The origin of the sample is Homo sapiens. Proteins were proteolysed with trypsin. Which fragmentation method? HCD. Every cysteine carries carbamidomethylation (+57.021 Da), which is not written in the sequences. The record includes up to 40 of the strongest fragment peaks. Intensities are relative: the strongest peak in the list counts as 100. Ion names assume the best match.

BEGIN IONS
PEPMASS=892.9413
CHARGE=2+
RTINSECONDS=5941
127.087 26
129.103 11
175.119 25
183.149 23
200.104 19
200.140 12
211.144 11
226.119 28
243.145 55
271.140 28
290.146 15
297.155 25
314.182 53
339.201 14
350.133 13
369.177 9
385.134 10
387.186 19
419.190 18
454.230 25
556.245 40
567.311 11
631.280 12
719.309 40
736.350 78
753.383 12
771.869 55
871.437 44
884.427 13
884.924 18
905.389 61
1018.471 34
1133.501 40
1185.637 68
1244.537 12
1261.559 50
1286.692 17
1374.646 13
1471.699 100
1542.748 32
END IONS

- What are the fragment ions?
  175.12 is y1; 290.15 is y2; 419.19 is y3; 556.25 is y4; 719.31 is y5; 905.39 is y6; 1018.47 is y7; 1133.50 is y8; 1261.56 is y9; 631.28 is y9++; 1374.65 is y10; 1471.70 is y11; 736.35 is y11++; 771.87 is y12++; 243.15 is b2; 314.18 is b3; 1244.54 is y9-NH3; 226.12 is b2-NH3; 297.16 is b3-NH3; 884.43 is precursor-NH3++; 183.15 is int. PI-CO; 200.14 is int. KA; 211.14 is int. PI; 339.20 is int. PIQ; 454.23 is int. PIQD; 567.31 is int. PIQDI; 884.92 is precursor-NH3++ isotope

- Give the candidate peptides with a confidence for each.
  (carb)-AKAPIQDIWYHEDR
Confidence: high, 99%

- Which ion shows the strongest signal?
  The ion y11 gives the peak at m/z 1471.699; it corresponds to the last 11 residues (PIQDIWYHEDR), charge 1+.

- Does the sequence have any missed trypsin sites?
  1 (after K2).

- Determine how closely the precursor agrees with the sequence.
  Referenced to the computed m/z of 892.9394, the error is +2.2 ppm.